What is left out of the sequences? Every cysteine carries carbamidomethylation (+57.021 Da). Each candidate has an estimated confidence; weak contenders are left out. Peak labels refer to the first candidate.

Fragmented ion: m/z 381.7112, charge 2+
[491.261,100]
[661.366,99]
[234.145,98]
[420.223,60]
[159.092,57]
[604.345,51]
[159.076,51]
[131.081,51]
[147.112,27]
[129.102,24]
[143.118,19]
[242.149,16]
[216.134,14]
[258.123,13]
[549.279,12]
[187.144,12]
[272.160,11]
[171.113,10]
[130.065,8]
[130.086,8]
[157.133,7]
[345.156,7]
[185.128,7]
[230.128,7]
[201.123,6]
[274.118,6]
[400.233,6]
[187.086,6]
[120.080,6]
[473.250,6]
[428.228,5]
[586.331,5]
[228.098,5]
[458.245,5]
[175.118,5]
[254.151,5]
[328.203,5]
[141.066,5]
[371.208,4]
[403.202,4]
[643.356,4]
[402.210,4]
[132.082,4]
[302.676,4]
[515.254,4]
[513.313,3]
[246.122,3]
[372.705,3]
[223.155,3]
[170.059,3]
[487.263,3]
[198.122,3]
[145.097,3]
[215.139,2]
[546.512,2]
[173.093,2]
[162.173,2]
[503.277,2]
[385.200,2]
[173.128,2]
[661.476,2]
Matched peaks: y1 at 147.11, y2 at 234.15, y3 at 420.22, y4 at 491.26, y5 at 604.35, y5^2+ at 302.68, y6 at 661.37, b2 at 159.08, b3 at 272.16, y1-H2O at 129.10, y1-NH3 at 130.09, y2-H2O at 216.13, y3-H2O at 402.21, y3-NH3 at 403.20, y4-H2O at 473.25, y5-H2O at 586.33, y6-H2O at 643.36, b2-H2O at 141.07, b3-H2O at 254.15, a2 at 131.08, prec-H2O^2+ at 372.71, int. GL-CO at 143.12, int. LA-CO at 157.13, int. GL at 171.11, int. LA at 185.13, int. AW-CO at 230.13, int. GLA at 242.15, int. WS-CO at 246.12, int. AW at 258.12, int. WS at 274.12, int. AWS at 345.16, int. LAW at 371.21, int. GLAW at 428.23, Imm-W at 159.09
Ranking:
1) TGLAWSK - confident
Elemental formula: C35H55N9O10 | Theoretical neutral mass: 761.4072 Da | Error: +0.9 ppm | Cleavages seen: 6 of 6 | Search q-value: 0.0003 | Protein match: Adenylyl cyclase-associated protein 1 (CAP1, Q01518) | Precursor neutral mass: 761.408 Da | Termini: one end was not made by the enzyme | Order taken from the database: none

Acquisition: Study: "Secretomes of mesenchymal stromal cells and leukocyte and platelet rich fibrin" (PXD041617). Source organism: Homo sapiens. Sample conditions: material: L-PRF conditioned medium; extract: conditioned medium, 3 kDa ultrafiltration. Enzyme used for proteolysis: trypsin. Mass spectrometer: LTQ Orbitrap Elite. Fragmentation method: HCD.